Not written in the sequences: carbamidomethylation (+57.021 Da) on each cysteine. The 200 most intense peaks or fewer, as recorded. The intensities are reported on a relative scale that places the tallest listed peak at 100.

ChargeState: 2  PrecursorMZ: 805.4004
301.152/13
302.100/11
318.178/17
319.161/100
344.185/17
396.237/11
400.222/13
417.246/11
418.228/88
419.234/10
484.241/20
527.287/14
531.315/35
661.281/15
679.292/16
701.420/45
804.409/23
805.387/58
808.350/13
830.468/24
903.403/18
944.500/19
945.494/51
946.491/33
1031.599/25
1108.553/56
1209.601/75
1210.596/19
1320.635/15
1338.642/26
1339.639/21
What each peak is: y3 +N(+0.98)GK (319.161); y4 +V (418.228); y5 +I (531.315); y7 +GL (701.420); y8 +E (830.468); y9 +D (945.494); y10 +Y (1108.553); y11 +T (1209.601); y12 +E (1338.642); y3-H2O (301.152); y4-H2O (400.222); y12-H2O (1320.635); b5-H2O (484.241); DEG internal (302.100); TIE internal (344.185); y4 isotope (419.234); y9 isotope (946.491); y11 isotope (1210.596); y12 isotope (1339.639)
Call: GTIETYDEGLIVN(+0.98)GK - fair
Precursor neutral mass: 1608.786 Da

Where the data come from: Experimental condition: organism: Aspergillus nidulans. The enzyme used for digestion was trypsin. Spectra were recorded on Q Exactive using HCD fragmentation.